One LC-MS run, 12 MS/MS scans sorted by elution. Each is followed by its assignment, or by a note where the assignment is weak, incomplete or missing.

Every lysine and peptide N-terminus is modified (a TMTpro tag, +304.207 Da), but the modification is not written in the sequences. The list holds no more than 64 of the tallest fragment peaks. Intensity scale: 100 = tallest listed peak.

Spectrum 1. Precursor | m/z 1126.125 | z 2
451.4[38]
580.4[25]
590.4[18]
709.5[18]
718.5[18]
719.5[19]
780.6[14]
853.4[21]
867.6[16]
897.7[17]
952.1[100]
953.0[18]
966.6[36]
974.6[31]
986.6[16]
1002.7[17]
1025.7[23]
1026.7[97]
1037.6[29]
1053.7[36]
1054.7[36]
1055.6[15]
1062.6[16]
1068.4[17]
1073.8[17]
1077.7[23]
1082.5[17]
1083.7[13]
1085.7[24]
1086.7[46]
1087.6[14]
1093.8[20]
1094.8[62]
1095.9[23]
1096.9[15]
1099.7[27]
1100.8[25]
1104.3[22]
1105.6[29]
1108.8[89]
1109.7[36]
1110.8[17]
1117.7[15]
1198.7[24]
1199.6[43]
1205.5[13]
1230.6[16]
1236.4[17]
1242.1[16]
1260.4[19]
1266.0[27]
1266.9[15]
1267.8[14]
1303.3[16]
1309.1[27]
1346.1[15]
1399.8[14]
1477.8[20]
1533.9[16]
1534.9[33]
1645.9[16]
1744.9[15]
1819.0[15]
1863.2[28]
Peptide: EGVQGPLNVSLSEEGK
Confidence: very likely
Calculated monoisotopic mass: 2250.2353 Da | Intensity explained: 16% | Bonds covered: 7 of 15 | Measured neutral mass: 2250.235 Da
Annotated peaks: [(451.4, "y1"), (853.4, "y5"), (966.6, "y6"), (1053.7, "y7"), (1533.9, "y12"), (590.4, "b3"), (718.5, "b4"), (1099.7, "b8"), (1198.7, "b9"), (1082.5, "b8-NH3"), (1083.7, "b8-NH3 isotope")]

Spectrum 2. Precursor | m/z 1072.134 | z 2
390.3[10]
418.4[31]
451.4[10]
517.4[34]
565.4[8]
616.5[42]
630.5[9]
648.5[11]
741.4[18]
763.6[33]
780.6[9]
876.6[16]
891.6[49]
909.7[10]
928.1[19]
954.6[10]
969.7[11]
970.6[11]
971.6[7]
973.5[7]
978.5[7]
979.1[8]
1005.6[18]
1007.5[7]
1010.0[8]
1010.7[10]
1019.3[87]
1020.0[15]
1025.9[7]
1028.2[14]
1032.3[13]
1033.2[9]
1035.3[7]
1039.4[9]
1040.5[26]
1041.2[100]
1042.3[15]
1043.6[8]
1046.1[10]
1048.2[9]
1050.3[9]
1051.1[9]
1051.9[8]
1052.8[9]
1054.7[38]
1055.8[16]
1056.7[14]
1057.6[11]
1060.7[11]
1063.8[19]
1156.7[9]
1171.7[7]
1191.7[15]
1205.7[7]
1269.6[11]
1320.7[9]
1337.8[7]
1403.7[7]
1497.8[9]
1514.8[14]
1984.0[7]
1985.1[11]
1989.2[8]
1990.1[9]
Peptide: LLVSQGASIYIENK
Confidence: very likely
Calculated monoisotopic mass: 2142.2546 Da | Intensity explained: 10% | Bonds covered: 6 of 13 | Measured neutral mass: 2142.253 Da
Annotated peaks: [(451.4, "y1"), (565.4, "y2"), (418.4, "b1"), (630.5, "b3"), (973.5, "b7"), (1060.7, "b8"), (1043.6, "b8-NH3"), (1156.7, "b9-NH3"), (390.3, "a1")]

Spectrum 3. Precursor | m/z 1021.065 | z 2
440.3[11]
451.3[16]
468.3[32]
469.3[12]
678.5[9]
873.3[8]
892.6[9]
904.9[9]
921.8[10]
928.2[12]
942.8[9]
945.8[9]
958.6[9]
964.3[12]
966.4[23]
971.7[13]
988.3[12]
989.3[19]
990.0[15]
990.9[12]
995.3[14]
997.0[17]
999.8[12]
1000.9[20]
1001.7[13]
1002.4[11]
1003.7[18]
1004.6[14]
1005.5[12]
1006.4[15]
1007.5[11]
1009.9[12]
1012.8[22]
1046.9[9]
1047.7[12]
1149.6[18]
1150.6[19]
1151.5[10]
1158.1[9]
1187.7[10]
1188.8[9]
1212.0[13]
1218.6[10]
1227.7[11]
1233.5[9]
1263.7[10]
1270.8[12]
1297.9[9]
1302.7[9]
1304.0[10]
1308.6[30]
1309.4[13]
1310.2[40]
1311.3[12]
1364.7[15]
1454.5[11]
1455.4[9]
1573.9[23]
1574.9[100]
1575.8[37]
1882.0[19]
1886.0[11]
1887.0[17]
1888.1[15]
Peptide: YPLTISQLQIEEFR
Confidence: toss-up
Measured neutral mass: 2040.115 Da
Annotated peaks: [(451.3, "y3"), (1149.6, "y9"), (1573.9, "y13"), (468.3, "b1"), (678.5, "b3"), (892.6, "b5"), (440.3, "a1"), (469.3, "b1 isotope")]

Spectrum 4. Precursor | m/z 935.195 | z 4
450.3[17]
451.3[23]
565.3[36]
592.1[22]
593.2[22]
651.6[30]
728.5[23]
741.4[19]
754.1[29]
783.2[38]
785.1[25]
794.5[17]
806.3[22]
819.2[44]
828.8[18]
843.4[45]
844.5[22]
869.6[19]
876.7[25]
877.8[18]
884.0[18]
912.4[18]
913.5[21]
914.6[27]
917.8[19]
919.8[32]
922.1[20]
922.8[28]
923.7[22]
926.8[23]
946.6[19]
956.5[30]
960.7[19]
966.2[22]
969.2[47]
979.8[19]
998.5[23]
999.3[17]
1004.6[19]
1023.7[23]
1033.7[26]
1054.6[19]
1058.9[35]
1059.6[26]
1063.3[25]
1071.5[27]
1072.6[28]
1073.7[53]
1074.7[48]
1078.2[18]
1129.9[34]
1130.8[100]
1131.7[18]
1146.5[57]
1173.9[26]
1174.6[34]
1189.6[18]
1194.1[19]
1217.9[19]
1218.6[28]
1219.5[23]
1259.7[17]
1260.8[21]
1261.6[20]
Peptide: SAAEMYGSVTEHPSPSPLLSSSFDLDYDFQR
Confidence: very likely
Calculated monoisotopic mass: 3736.7528 Da | Intensity explained: 27% | Bonds covered: 13 of 30 | Measured neutral mass: 3736.751 Da
Annotated peaks: [(450.3, "y3"), (565.3, "y4"), (728.5, "y5"), (843.4, "y6"), (956.5, "y7"), (1071.5, "y8"), (1218.6, "y9"), (794.5, "b5"), (651.6, "b10++"), (876.7, "b14++"), (1073.7, "b18++"), (1129.9, "b19++"), (1173.9, "b20++"), (1260.8, "b22++ or y22-H2O++"), (844.5, "y6 isotope"), (1219.5, "y9 isotope")]

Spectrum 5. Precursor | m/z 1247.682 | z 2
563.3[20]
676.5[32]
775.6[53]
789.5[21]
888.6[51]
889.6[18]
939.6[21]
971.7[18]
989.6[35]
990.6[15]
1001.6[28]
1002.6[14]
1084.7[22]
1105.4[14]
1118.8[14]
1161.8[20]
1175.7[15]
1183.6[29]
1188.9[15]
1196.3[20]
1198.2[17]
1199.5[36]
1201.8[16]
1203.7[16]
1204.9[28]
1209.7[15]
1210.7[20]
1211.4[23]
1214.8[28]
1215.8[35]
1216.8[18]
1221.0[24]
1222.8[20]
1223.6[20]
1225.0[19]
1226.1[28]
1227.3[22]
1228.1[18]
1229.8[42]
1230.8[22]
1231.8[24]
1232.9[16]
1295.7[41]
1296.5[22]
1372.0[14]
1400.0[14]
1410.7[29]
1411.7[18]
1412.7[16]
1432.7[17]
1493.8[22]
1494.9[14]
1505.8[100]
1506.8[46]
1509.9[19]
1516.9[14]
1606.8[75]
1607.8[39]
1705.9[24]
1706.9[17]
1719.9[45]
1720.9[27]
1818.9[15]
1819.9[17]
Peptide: EELVITPLPSGDVAATFQFR
Confidence: very likely
Calculated monoisotopic mass: 2493.3440 Da | Intensity explained: 40% | Bonds covered: 7 of 19 | Measured neutral mass: 2493.349 Da
Annotated peaks: [(939.6, "y8"), (1295.7, "y12"), (1505.8, "y14"), (1606.8, "y15"), (1719.9, "y16"), (563.3, "b2"), (676.5, "b3"), (775.6, "b4"), (888.6, "b5"), (989.6, "b6"), (971.7, "b6-H2O"), (889.6, "b5 isotope"), (990.6, "b6 isotope"), (1296.5, "y12 isotope"), (1506.8, "y14 isotope"), (1607.8, "y15 isotope"), (1720.9, "y16 isotope")]

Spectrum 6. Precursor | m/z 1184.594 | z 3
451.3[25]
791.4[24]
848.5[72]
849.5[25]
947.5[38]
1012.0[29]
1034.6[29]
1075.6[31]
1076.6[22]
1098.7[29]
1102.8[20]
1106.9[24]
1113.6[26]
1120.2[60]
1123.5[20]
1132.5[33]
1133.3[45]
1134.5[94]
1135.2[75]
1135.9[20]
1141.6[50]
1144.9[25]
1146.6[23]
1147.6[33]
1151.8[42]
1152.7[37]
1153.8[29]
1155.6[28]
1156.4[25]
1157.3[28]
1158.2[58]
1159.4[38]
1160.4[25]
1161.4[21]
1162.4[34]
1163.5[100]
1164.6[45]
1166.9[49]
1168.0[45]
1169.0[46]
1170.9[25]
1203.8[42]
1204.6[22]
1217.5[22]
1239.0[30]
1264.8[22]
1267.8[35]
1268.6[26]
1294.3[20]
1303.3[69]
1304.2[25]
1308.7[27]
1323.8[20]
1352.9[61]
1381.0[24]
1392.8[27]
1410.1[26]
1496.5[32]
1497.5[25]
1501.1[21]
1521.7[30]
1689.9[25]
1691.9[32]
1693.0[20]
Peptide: FLLQEVETQEGLGDAEAEAAAGAVGGGGTSAWR
Confidence: very likely
Calculated monoisotopic mass: 3550.7501 Da | Intensity explained: 41% | Bonds covered: 15 of 32 | Measured neutral mass: 3550.760 Da
Annotated peaks: [(791.4, "y8"), (848.5, "y9"), (947.5, "y10"), (1075.6, "y12"), (1146.6, "y13"), (1217.5, "y14"), (1144.9, "y25++"), (1034.6, "b6"), (1163.5, "b7"), (1264.8, "b8"), (1392.8, "b9"), (1521.7, "b10"), (1691.9, "b12"), (1132.5, "b18++"), (1203.8, "b20++"), (1239.0, "b21++"), (1267.8, "b22++"), (1303.3, "b23++"), (1352.9, "b24++"), (1410.1, "b26++"), (1123.5, "b18-H2O++"), (1294.3, "b23-H2O++"), (849.5, "y9 isotope"), (1076.6, "y12 isotope"), (1164.6, "b7 isotope"), (1693.0, "b12 isotope")]

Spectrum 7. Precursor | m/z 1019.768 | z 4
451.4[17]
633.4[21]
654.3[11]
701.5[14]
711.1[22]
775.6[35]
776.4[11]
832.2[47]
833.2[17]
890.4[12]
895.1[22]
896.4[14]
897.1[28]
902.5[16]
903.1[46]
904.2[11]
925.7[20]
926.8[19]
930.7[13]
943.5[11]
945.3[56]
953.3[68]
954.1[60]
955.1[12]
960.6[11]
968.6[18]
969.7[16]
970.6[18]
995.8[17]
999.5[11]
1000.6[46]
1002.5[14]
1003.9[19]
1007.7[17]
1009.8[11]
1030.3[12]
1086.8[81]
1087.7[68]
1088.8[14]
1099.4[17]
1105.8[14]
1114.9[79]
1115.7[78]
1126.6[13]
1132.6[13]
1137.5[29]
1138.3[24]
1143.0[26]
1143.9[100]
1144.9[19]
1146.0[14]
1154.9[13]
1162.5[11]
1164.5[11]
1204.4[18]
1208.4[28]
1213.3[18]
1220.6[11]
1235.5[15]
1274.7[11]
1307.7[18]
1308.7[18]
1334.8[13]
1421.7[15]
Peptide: LDDQSEDEALELEGPLITPGSGSIYSSPGLYSK
Confidence: very likely
Calculated monoisotopic mass: 4075.0658 Da | Intensity explained: 30% | Bonds covered: 10 of 32 | Measured neutral mass: 4075.043 Da
Annotated peaks: [(451.4, "y1"), (701.5, "y3"), (968.6, "y6"), (902.5, "y15++"), (953.3, "y16++"), (1009.8, "y17++"), (1114.9, "y19++"), (1307.7, "b9"), (775.6, "b11++"), (832.2, "b12++"), (1030.3, "b16++"), (1086.8, "b17++"), (1000.6, "y17-H2O++"), (1308.7, "b9 isotope")]

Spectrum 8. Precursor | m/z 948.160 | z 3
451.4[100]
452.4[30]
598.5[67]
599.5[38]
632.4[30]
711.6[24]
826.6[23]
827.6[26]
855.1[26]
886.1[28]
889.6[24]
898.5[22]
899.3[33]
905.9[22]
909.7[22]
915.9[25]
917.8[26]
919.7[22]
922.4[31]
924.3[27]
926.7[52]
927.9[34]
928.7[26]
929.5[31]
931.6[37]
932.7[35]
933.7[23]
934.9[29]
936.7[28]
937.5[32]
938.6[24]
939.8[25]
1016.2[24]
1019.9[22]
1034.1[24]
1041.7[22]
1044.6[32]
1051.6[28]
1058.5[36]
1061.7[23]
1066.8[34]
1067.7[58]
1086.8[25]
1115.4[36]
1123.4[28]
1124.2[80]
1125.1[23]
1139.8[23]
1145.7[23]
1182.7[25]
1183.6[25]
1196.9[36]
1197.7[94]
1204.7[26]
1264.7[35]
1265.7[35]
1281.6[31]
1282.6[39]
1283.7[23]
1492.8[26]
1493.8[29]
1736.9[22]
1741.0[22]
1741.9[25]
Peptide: IDIDNSGYVSDYELQDLFK
Confidence: near certain
Calculated monoisotopic mass: 2841.4570 Da | Intensity explained: 25% | Bonds covered: 8 of 18 | Measured neutral mass: 2841.458 Da
Annotated peaks: [(451.4, "y1"), (598.5, "y2"), (711.6, "y3"), (826.6, "y4"), (1067.7, "y6"), (1041.7, "y15++"), (1182.7, "b8"), (1281.6, "b9"), (1066.8, "b16++"), (1123.4, "b17++"), (632.4, "b9-H2O++"), (1196.9, "b18++ or y7"), (452.4, "y1 isotope")]

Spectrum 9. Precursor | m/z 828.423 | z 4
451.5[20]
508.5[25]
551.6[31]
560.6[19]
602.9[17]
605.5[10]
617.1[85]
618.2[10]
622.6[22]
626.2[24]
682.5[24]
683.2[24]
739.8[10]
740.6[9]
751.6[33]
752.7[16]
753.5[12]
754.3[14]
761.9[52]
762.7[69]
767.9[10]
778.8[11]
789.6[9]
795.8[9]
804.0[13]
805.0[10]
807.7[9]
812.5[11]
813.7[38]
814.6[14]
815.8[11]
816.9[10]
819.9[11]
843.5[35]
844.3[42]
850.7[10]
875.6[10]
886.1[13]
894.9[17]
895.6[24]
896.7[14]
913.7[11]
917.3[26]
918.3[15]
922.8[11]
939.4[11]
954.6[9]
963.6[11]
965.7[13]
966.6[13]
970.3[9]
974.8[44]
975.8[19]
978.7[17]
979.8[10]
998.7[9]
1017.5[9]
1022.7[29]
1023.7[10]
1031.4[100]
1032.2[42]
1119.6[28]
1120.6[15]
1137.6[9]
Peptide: LMSDPDSSIIDFYPEDFAIDLNGK
Confidence: near certain
Calculated monoisotopic mass: 3309.6612 Da | Intensity explained: 29% | Bonds covered: 10 of 23 | Measured neutral mass: 3309.663 Da
Annotated peaks: [(451.5, "y1"), (508.5, "y2"), (622.6, "y3"), (850.7, "y5"), (843.5, "y12++"), (917.3, "y13++"), (974.8, "y14++"), (1031.4, "y15++"), (751.6, "b4"), (1137.6, "b8"), (813.7, "b12++"), (963.6, "y6 or b6"), (752.7, "b4 isotope")]

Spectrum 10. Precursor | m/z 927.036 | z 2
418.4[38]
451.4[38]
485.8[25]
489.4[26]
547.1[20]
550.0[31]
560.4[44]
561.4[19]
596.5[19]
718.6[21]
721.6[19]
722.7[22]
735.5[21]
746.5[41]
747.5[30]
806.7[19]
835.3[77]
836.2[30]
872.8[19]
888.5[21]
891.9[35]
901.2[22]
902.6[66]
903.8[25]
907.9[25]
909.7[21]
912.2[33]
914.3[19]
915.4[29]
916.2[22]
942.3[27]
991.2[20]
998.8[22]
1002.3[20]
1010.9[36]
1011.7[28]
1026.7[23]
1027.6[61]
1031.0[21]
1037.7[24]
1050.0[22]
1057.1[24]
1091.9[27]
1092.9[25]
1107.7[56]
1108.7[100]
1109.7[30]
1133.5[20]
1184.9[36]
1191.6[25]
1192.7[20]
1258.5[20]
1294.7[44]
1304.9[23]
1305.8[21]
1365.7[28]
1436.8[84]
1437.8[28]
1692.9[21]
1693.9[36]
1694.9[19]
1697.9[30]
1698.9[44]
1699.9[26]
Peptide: IAAWPVSEFFLIR
Confidence: very likely
Calculated monoisotopic mass: 1852.0572 Da | Intensity explained: 12% | Bonds covered: 4 of 12 | Measured neutral mass: 1852.057 Da
Annotated peaks: [(1107.7, "y9"), (418.4, "b1"), (489.4, "b2"), (560.4, "b3"), (746.5, "b4"), (718.6, "a4 or y12++"), (561.4, "b3 isotope")]

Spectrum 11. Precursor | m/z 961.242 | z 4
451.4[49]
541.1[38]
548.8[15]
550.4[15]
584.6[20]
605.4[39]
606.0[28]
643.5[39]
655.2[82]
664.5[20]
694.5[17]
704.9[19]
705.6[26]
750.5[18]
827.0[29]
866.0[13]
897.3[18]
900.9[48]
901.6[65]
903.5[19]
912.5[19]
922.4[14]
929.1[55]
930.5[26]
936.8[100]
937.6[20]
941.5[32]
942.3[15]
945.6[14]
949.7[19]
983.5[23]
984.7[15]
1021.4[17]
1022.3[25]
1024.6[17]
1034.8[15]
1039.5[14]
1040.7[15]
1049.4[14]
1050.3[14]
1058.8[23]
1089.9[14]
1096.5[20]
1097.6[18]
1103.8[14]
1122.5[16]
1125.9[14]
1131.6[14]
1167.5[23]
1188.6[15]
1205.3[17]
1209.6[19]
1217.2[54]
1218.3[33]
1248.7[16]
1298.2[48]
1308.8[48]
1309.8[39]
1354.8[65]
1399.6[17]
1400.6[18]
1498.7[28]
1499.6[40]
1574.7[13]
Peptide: SEM(ox)ESVLAQLDNYGQQELADLFVNYNVK
Confidence: very likely
Calculated monoisotopic mass: 3840.9377 Da | Intensity explained: 18% | Bonds covered: 9 of 27 | Measured neutral mass: 3840.939 Da
Annotated peaks: [(451.4, "y1"), (550.4, "y2"), (664.5, "y3"), (941.5, "y5"), (1040.7, "y6"), (983.5, "b6"), (1096.5, "b7"), (1167.5, "b8"), (1122.5, "b17++"), (1205.3, "b19-H2O++"), (929.1, "y13++ or b14++"), (942.3, "y5 isotope"), (1097.6, "b7 isotope")]

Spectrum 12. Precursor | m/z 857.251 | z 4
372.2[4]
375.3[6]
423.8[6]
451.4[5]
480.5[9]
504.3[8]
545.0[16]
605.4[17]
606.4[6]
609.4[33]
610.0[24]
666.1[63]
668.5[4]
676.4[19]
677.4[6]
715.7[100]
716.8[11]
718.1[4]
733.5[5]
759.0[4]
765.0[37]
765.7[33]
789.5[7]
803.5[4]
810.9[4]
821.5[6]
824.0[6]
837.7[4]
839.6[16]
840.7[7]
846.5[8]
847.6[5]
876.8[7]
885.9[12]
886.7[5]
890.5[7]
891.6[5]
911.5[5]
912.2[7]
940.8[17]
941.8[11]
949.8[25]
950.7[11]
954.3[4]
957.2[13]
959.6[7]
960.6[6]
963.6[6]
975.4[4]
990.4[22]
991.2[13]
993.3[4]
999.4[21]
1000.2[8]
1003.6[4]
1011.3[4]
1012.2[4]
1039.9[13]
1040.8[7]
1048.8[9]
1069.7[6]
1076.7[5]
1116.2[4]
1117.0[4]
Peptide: GGISNILEELVVQPLLVSVSALTLATETVR
Confidence: very likely
Calculated monoisotopic mass: 3424.9717 Da | Intensity explained: 63% | Bonds covered: 16 of 29 | Measured neutral mass: 3424.975 Da
Annotated peaks: [(375.3, "y3"), (504.3, "y4"), (605.4, "y5"), (676.4, "y6"), (789.5, "y7"), (890.5, "y8"), (1003.6, "y9"), (885.9, "y17++"), (949.8, "y18++"), (999.4, "y19++"), (1048.8, "y20++"), (733.5, "b5"), (846.5, "b6"), (959.6, "b7"), (480.5, "b7++"), (545.0, "b8++"), (609.4, "b9++"), (666.1, "b10++"), (715.7, "b11++"), (765.0, "b12++"), (940.8, "y18-H2O++"), (990.4, "y19-H2O++ or b16++"), (1039.9, "y20-H2O++ or b17++"), (606.4, "y5 isotope"), (677.4, "y6 isotope"), (847.6, "b6 isotope"), (891.6, "y8 isotope")]

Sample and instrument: Sample origin: Homo sapiens. Experimental condition: strain: HEK293T; material: cultured cells; extract: AHA-labelled newly synthesized proteins, streptavidin enrichment. For digestion, trypsin was used. Data were collected with CID fragmentation on Orbitrap Fusion Lumos. Fragment masses are of low resolution, good to about 0.5 m/z.